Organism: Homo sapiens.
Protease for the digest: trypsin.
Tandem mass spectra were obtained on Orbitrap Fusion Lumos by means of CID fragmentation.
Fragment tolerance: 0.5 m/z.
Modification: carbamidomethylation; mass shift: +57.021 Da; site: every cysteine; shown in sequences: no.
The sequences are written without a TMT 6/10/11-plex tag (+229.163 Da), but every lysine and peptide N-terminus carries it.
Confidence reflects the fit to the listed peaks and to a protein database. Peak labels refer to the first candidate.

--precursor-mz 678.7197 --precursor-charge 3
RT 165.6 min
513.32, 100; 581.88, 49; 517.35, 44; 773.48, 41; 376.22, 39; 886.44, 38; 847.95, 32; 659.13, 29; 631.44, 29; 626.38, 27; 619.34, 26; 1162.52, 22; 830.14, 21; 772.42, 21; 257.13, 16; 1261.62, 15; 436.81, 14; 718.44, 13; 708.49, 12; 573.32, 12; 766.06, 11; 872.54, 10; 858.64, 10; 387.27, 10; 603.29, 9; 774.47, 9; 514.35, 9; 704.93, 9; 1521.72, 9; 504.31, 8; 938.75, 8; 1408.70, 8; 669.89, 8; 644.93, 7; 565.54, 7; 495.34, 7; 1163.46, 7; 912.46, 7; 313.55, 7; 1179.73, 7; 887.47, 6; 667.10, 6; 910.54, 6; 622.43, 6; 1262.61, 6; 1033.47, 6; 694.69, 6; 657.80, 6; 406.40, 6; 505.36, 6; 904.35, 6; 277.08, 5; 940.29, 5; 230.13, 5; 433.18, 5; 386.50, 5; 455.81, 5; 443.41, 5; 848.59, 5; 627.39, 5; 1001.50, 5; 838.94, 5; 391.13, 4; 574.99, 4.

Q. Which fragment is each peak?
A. 376.22 = y1 +K; 513.32 = y2 +H; 257.13 = y2²⁺; 626.38 = y3 +I; 773.48 = y4 +F; 387.27 = y4²⁺; 872.54 = y5 +V; 436.81 = y5²⁺; 1001.50 = y6 +E; 574.99 = y7²⁺ +F; 772.42 = b5; 886.44 = b6 +N; 1033.47 = b7 +F; 517.35 = b7²⁺; 1162.52 = b8 +E; 581.88 = b8²⁺; 1261.62 = b9 +V; 631.44 = b9²⁺; 1408.70 = b10 +F; 704.93 = b10²⁺; 1521.72 = b11 +I; 830.14 = b12²⁺ +H; 495.34 = y2-H2O; 622.43 = b9-H2O²⁺; 514.35 = y2 iso1; 627.39 = y3 iso1; 774.47 = y4 iso1; 887.47 = b6 iso1; 1163.46 = b8 iso1

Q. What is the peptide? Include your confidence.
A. VNTDINFEVFIHK, probability 0.99

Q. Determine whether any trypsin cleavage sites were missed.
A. None.